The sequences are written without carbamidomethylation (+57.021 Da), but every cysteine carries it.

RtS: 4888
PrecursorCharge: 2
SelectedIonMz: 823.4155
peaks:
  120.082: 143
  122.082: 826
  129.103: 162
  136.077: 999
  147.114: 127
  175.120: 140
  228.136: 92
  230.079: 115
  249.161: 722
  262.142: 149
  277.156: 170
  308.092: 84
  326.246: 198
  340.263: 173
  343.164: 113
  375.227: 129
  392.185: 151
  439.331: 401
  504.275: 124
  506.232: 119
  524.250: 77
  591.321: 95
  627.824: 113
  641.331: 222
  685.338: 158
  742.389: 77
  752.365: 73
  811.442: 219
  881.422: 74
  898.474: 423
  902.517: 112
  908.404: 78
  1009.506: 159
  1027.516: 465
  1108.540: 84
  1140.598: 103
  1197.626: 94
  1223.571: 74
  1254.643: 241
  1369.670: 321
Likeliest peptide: YLDGGIESGLHELDK
Confidence in the match: 0.99
Modified residues: none
Formula: C72H112N18O26
Calculated monoisotopic mass: 1644.7995 Da
Explained intensity: 68%
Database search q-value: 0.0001
Neutral mass: 1644.816 Da
Peaks accounted for:
ion	m/z
y(1)-H2O	129.10
immonium Y	136.08
y(1)	147.11
GGI internal	228.14
DGG internal	230.08
a(2)	249.16
y(2)	262.14
b(2)	277.16
LDGG internal	343.16
y(3)	375.23
b(3)	392.19
y(4)	504.28
b(5)	506.23
y(12)++	627.82
y(5)	641.33
y(13)++	685.34
y(7)	811.44
y(8)	898.47
y(9)-H2O	1009.51
y(9)	1027.52
y(10)	1140.60
y(11)	1197.63
y(12)	1254.64
y(13)	1369.67

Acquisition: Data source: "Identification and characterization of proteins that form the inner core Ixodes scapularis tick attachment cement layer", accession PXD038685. Species in the dataset: Ixodes scapularis and Oryctolagus cuniculus. Cleaved with trypsin. Mass spectrometer: Q Exactive HF.